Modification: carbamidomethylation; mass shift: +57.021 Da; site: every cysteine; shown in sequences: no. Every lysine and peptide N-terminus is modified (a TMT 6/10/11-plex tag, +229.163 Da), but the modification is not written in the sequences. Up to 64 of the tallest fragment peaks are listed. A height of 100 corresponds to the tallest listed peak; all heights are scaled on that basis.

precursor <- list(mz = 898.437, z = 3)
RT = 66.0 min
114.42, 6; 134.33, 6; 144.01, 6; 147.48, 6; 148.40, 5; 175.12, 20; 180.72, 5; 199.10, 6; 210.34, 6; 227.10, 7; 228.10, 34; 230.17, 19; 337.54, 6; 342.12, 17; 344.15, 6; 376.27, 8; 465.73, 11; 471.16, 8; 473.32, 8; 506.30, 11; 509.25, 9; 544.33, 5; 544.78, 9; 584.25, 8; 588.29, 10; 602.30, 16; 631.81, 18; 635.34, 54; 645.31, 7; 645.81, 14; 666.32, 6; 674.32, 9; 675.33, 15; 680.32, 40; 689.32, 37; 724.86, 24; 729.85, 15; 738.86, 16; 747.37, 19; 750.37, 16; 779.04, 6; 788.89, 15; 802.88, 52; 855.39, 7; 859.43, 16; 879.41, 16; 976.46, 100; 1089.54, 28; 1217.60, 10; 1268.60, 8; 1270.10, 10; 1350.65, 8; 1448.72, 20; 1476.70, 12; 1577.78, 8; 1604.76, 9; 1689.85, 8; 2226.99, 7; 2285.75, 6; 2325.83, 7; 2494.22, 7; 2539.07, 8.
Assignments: 976.46 -> y8, 635.34 -> y5, 802.88 -> b13^2, 680.32 -> b11-H2O^2, 689.32 -> b11^2, 1089.54 -> y9, 175.12 -> y1, 1448.72 -> a12, 230.17 -> intact tag, 342.12 -> int. PED, 879.41 -> y7, 738.86 -> b12^2, 602.30 -> b9^2, 750.37 -> y6, 859.43 -> b14^2, 729.85 -> b12-H2O^2, 645.81 -> b10^2, 1476.70 -> b12, 506.30 -> y4, 465.73 -> b6^2, 1217.60 -> y10, 509.25 -> b7^2, 1604.76 -> b13, 584.25 -> int. PEDEL, 471.16 -> int. PEDE, 227.10 -> int. PE, 199.10 -> int. PE-CO, 544.33 -> b3
Proposed peptide: GTRPCESVSSSVQLPEDELFAR
Certainty: 0.99
PTMs: only the fixed ones
Elemental formula: C111[13C]4H186N31[15N]O40S
Explained intensity: 65%
Bonds covered: 14 of 21
Protein: Ubiquitin carboxyl-terminal hydrolase 9X (Usp9x, P70398)
Protein's organism: Mus musculus
Observed mass: 2692.289 Da
Peptide ends: one end was not made by the enzyme
Residues the ladder does not order: G1-R3, P4-E6, V8-S9, L19-A21

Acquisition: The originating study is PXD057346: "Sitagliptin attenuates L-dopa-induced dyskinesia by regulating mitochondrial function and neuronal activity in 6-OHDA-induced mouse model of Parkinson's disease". Sample origin: Mus musculus. Conditions of this sample: run type: fraction series; material: striatum; mixed conditions: vehicle + L-dopa and sitagliptin + L-dopa; fraction: fraction 09. Digestion: trypsin. Instrument = Orbitrap Exploris 240; fragmentation = HCD.